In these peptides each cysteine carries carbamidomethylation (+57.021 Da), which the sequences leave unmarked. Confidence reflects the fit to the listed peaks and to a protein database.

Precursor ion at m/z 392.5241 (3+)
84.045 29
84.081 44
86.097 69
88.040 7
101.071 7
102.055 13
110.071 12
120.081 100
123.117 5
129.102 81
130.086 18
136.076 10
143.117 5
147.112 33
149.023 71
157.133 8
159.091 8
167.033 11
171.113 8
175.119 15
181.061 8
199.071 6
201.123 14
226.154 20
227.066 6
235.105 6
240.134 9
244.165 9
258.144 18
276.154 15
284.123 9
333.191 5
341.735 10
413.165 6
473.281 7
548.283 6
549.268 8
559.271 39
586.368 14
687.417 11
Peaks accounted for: 147.112 [y1], 276.154 [y2], 559.271 [y5], 129.102 [y1-H2O], 130.086 [y1-NH3], 258.144 [y2-H2O], 227.066 [b2-H2O], 102.055 [a1], 284.123 [internal PAD], 413.165 [internal PADE], 84.045 [imm. E-H2O], 84.081 [imm. K-NH3], 88.040 [imm. D], 120.081 [imm. F]
Candidate: EDFPKPADEK
How sure: 0.90
Mods: none
Calculated monoisotopic mass: 1174.5506 Da
Mass error: -0.1 ppm
Intensity explained: 54%
Bonds covered: 3 of 9
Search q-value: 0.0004
Order taken from the database: E1-K5, P6-D8

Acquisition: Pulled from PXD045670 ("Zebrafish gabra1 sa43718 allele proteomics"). Material from Danio rerio was analysed. Proteomics of whole brain homogenates from zebrafish larvae carrying the gabra1 sa43718 nonsense allele compared with wildtype siblings. Pools of nine brains per genotype with two biological replicates were analysed to find proteins with abnormal expression after loss of gabra1 function. For digestion, trypsin was used. Instrument of acquisition: Q Exactive.